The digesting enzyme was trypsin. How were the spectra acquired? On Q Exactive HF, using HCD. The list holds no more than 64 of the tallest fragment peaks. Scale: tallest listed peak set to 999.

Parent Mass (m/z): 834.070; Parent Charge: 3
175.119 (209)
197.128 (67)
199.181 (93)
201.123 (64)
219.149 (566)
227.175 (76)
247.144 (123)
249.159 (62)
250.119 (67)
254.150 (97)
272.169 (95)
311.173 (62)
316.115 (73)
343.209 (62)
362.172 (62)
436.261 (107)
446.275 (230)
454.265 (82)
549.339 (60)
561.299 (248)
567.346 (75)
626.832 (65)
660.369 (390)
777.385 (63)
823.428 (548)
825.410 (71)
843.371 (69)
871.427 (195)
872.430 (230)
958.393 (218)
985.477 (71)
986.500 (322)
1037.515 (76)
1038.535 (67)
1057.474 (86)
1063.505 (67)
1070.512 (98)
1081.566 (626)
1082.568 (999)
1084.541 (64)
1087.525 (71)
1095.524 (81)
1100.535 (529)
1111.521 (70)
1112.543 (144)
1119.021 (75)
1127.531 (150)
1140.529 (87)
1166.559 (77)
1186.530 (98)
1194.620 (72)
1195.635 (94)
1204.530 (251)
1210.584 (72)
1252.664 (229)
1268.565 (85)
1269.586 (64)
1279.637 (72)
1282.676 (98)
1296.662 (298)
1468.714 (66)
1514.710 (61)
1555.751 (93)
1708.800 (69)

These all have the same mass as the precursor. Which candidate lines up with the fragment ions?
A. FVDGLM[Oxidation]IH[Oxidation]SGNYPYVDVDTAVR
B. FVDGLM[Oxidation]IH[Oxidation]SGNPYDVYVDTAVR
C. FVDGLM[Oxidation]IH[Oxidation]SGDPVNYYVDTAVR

C = FVDGLM[Oxidation]IH[Oxidation]SGDPVNYYVDTAVR.

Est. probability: 90%
Explained peaks:
y1: 175.119
y4: 446.275
y5: 561.299
y6: 660.369
y7: 823.428
y8: 986.500
y9: 1100.535
y11: 1296.662
y13: 1468.714
y14: 1555.751
y15: 1708.800
y20++: 1127.531
b2: 247.144
b3: 362.172
b11: 1204.530
b14: 1514.710
y11-NH3: 1279.637
y20-CH4SO++: 1095.524
y20-NH3++: 1119.021
b11-CH4SO: 1140.529
b11-H2O: 1186.530
a2: 219.149
internal PV: 197.128
internal PVN: 311.173